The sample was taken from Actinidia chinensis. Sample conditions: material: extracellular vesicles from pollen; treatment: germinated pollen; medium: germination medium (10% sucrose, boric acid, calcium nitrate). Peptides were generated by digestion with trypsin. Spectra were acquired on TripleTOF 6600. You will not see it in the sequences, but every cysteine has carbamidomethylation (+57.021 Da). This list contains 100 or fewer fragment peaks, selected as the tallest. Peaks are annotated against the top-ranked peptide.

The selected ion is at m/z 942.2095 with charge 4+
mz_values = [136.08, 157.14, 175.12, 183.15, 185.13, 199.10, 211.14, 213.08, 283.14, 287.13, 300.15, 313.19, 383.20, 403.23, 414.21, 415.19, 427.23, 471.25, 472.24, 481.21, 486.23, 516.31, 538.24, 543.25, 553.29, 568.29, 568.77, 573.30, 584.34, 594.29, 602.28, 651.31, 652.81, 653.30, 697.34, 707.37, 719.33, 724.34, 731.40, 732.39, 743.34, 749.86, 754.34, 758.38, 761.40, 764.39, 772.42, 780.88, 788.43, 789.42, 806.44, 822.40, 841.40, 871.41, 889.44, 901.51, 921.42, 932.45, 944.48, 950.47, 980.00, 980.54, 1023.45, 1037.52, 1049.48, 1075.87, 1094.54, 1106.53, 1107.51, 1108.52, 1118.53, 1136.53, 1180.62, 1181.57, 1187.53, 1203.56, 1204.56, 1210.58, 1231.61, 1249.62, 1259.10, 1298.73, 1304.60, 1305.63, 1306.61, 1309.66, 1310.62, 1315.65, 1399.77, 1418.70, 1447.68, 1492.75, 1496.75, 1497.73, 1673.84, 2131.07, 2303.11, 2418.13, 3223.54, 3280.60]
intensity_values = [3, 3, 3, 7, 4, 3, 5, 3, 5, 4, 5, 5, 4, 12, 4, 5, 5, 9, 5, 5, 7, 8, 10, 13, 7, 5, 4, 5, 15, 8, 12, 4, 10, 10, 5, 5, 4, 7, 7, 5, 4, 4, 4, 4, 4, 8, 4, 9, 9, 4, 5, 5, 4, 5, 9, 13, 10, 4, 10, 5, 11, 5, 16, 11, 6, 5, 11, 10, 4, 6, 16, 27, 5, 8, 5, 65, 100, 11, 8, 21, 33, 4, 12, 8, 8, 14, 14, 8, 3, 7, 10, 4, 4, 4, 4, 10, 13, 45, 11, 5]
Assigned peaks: 1181.57 -> y10, 1310.62 -> y11 +E, 1447.68 -> y12 +H, 724.34 -> y12 2+, 780.88 -> y13 2+ +I, 1673.84 -> y14 +L, 944.48 -> y16 2+ +TL, 980.00 -> y17 2+ +A, 1037.52 -> y18 2+ +D, 2131.07 -> y19 +G, 1094.54 -> y20 2+ +G, 2303.11 -> y21 +D, 2418.13 -> y22 +D, 1259.10 -> y23 2+ +V, 1315.65 -> y24 2+ +I, 3223.54 -> y31, 3280.60 -> y32 +G, 300.15 -> b3 +ALD, 486.23 -> b4 +W, 543.25 -> b5 +G, 697.34 -> b7 +PG, 754.34 -> b8 +G, 1023.45 -> b11 +GPD, 1136.53 -> b12 +L, 1249.62 -> b13 +I, 1106.53 -> y9-H2O, 1107.51 -> y9-NH3, 1306.61 -> y24-H2O 2+, 1497.73 -> y28-H2O 2+, 1118.53 -> b12-H2O, 1231.61 -> b13-H2O, 157.14 -> a2, 481.21 -> internal-PGGGPD, 136.08 -> imm(Y)
Best candidate: ALDWGPGGGPDLIVDDGGDATLLIHEGVKAEEEYEK
Chance of being right: 99%
PTMs: none
Chemical formula: C166H253N41O59
Precursor mass error: +0.8 ppm
Bonds covered: 20 of 35
Neutral mass: 3764.809 Da
Looks chimeric with: TGQALIFGIYDEPLTPGQCNMIVER, 3+, precursor 941.47. Ions: 287.13 -> b3, 516.31 -> y4, 584.34 -> b6, 761.40 -> y6, 788.43 -> b8, 901.51 -> b9, 921.42 -> y7, 1203.56 -> y10